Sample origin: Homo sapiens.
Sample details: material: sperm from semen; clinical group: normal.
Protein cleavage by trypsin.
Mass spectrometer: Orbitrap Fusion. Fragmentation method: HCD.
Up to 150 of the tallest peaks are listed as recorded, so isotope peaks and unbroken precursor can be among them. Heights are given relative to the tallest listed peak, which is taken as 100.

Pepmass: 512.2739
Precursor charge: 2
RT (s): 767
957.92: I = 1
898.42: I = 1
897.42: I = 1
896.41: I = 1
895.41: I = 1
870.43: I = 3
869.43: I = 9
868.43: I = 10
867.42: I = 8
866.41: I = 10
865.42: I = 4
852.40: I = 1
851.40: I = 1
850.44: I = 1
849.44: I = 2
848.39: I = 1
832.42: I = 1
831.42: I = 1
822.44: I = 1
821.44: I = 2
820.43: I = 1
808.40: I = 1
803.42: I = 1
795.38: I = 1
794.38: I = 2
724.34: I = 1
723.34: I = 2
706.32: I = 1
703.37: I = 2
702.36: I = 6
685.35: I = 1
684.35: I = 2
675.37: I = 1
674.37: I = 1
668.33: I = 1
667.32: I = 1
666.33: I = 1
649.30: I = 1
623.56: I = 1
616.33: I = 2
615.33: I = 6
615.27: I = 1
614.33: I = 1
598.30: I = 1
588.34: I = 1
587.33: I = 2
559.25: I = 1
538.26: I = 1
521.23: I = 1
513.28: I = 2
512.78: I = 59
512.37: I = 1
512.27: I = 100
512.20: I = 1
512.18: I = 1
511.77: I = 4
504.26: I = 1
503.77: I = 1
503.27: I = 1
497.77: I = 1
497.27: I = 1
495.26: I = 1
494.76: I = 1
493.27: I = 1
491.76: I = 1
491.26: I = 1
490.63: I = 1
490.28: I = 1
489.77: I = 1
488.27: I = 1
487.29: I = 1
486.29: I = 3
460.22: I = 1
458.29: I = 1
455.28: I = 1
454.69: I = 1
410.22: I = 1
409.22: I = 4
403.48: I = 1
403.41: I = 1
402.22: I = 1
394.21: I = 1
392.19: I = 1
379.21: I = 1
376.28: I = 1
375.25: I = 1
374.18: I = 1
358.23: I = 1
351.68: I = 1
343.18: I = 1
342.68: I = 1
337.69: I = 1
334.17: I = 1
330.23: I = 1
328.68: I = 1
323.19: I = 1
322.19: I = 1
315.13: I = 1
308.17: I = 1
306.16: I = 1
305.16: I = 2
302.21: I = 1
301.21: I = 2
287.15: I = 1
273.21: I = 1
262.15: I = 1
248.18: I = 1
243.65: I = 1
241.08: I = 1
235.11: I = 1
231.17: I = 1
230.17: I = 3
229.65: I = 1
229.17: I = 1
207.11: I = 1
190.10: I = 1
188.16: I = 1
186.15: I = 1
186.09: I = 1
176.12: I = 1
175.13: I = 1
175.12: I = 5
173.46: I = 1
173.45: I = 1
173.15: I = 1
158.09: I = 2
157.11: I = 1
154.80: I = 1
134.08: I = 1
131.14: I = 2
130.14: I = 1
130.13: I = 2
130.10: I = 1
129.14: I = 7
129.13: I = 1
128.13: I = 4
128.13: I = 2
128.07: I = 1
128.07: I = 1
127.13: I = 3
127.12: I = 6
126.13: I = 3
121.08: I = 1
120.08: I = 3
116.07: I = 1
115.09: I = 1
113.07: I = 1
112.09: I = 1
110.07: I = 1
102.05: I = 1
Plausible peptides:
#1 [+229.1629]-AGQESFR, probability 0.99
Elemental formula: C41[13C]4H71N12[15N]O14; Calculated monoisotopic mass: 1022.5348 Da; Precursor error: -1.5 ppm; Share of listed intensity explained: 78%; Bonds covered: 6 of 6; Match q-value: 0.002; Cleavage: one end was not made by the enzyme; Residues the ladder does not order: none
Annotation:
m/z 102.05: immonium E
m/z 112.09: immonium R-NH3
m/z 120.08: immonium F
m/z 121.08: immonium F isotope
m/z 126.13: tag reporter
m/z 127.12: tag reporter
m/z 127.13: tag reporter
m/z 128.13: tag reporter
m/z 128.13: tag reporter
m/z 129.13: tag reporter
m/z 129.14: tag reporter
m/z 130.13: tag reporter
m/z 130.14: tag reporter
m/z 131.14: tag reporter
m/z 157.11: y1-H2O
m/z 158.09: y1-NH3
m/z 175.12: y1
m/z 176.12: y1 isotope
m/z 186.09: int. GQ
m/z 207.11: int. SF-CO
m/z 230.17: cleaved tag
m/z 231.17: cleaved tag isotope
m/z 235.11: int. SF
m/z 273.21: a1
m/z 301.21: b1
m/z 302.21: b1 isotope
m/z 305.16: y2-NH3
m/z 306.16: y2-NH3 isotope
m/z 315.13: int. GQE
m/z 322.19: y2
m/z 323.19: y2 isotope
m/z 330.23: a2
m/z 358.23: b2
m/z 392.19: y3-NH3
m/z 409.22: y3
m/z 410.22: y3 isotope
m/z 458.29: a3
m/z 486.29: b3
m/z 487.29: b3 isotope
m/z 503.27: p-H2O++
m/z 503.77: p-H2O++ isotope
m/z 512.27: p++
m/z 512.78: p++ isotope
m/z 513.28: p++ 2nd isotope
m/z 521.23: y4-NH3
m/z 538.26: y4
m/z 587.33: a4
m/z 588.34: a4 isotope
m/z 598.30: b4-NH3
m/z 615.33: b4
m/z 616.33: b4 isotope
m/z 649.30: y5-NH3
m/z 666.33: y5
m/z 667.32: y5 isotope
m/z 668.33: y5 2nd isotope
m/z 674.37: a5
m/z 675.37: a5 isotope
m/z 684.35: b5-H2O
m/z 685.35: b5-H2O isotope
m/z 702.36: b5
m/z 703.37: b5 isotope
m/z 706.32: y6-NH3
m/z 723.34: y6
m/z 724.34: y6 isotope
m/z 821.44: a6
m/z 822.44: a6 isotope
m/z 831.42: b6-H2O
m/z 832.42: b6-H2O isotope
m/z 849.44: b6
m/z 850.44: b6 isotope